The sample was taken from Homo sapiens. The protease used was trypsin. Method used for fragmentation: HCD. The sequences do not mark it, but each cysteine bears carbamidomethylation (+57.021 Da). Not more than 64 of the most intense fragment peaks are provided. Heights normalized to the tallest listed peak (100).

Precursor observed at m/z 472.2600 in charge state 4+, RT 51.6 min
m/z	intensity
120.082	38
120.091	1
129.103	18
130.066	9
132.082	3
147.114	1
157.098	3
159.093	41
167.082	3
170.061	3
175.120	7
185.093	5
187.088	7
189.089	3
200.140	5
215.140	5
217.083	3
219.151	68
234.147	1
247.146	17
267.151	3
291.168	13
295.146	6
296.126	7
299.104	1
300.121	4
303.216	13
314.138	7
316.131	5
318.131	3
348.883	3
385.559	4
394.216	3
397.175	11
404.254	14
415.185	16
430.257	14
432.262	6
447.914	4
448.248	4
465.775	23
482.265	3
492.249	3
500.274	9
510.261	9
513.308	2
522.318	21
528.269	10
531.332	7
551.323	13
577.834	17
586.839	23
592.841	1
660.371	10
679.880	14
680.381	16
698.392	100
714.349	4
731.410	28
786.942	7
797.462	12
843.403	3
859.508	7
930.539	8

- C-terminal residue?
  Arginine, R.

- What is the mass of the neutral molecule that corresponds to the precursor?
  (m/z − 1.00728) × 4 = 1885.011 Da.

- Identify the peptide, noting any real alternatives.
  - PSETLWEIAKAEVEKR, 0.99

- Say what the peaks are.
  m/z 157.098: a2
m/z 159.093: immonium W
m/z 167.082: b2-H2O
m/z 175.120: y1
m/z 185.093: b2
m/z 189.089: int. SE-CO
m/z 200.140: int. AK
m/z 215.140: int. TL
m/z 217.083: int. SE
m/z 296.126: b3-H2O
m/z 300.121: int. SET-H2O
m/z 303.216: y2
m/z 314.138: b3
m/z 316.131: int. WE
m/z 318.131: int. SET
m/z 397.175: b4-H2O
m/z 415.185: b4
m/z 430.257: y7^2+
m/z 432.262: y3
m/z 465.775: y8^2+
m/z 500.274: a5
m/z 510.261: b5-H2O
m/z 513.308: y9-H2O^2+
m/z 522.318: y9^2+
m/z 528.269: b5
m/z 531.332: y4
m/z 577.834: y10-H2O^2+
m/z 586.839: y10^2+
m/z 660.371: y5
m/z 679.880: y11^2+
m/z 680.381: y11^2+ 13C
m/z 714.349: b6
m/z 731.410: y6
m/z 786.942: y13^2+
m/z 843.403: b7
m/z 859.508: y7
m/z 930.539: y8

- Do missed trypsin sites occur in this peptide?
  The count is 2, after K10 and K15.